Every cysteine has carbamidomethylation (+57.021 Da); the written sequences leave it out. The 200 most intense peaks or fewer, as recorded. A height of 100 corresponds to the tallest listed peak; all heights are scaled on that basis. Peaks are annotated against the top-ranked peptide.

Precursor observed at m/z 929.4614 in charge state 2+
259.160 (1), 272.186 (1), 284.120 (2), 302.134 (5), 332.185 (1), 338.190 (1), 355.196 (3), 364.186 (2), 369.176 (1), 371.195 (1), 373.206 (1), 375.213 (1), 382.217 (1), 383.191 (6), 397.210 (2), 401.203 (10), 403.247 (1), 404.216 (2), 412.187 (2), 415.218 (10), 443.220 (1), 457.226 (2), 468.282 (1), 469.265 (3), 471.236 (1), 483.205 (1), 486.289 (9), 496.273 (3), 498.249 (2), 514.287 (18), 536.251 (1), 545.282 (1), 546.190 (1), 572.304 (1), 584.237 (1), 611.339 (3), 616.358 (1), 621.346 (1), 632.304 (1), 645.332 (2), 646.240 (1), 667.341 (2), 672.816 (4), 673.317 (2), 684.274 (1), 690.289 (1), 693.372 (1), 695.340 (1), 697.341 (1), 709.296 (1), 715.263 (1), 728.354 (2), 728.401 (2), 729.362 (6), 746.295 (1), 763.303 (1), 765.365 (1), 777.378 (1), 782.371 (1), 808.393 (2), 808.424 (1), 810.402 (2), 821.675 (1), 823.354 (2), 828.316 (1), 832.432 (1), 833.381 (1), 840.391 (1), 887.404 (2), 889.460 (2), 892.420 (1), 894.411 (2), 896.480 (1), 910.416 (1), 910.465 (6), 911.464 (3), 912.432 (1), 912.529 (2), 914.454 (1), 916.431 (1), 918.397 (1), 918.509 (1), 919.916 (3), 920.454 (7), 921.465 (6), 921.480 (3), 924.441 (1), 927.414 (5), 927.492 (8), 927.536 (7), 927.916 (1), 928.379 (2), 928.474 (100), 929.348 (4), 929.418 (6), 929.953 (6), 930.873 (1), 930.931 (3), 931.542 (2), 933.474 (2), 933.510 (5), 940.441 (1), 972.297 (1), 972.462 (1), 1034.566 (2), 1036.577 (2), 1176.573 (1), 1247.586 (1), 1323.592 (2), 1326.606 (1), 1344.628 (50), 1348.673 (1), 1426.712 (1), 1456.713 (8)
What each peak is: y3 at 404.216, y5 at 616.358, y7 at 832.432, y8 at 889.460, y11 at 1247.586, y12 at 1344.628, y12²⁺ at 672.816, y13²⁺ at 729.362, b3 at 302.134, b4 at 401.203, b5 at 514.287, b6 at 611.339, y12-H2O at 1326.606, b3-H2O at 284.120, b4-H2O at 383.191, b5-H2O at 496.273, b13-H2O at 1323.592, a4 at 373.206, a5 at 486.289, precursor-H2O²⁺ at 920.454, int. DSVL at 415.218, y12²⁺ isotope at 673.317
Peptide candidates: {"VDSVLPNDEGSEVLEQK": 0.99}
Elemental formula: C78H128N20O32
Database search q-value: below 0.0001
Measured neutral mass: 1856.908 Da

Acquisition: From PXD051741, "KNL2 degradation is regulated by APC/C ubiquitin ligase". The sample is from Arabidopsis thaliana. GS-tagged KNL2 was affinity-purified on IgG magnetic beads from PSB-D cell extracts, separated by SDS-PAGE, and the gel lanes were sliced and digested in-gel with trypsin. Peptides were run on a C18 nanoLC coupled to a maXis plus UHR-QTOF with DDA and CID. Conditions of this sample: extract: IgG bead affinity purification, in-gel tryptic digest. Peptides were generated by digestion with trypsin. Note that the instrument was maXis.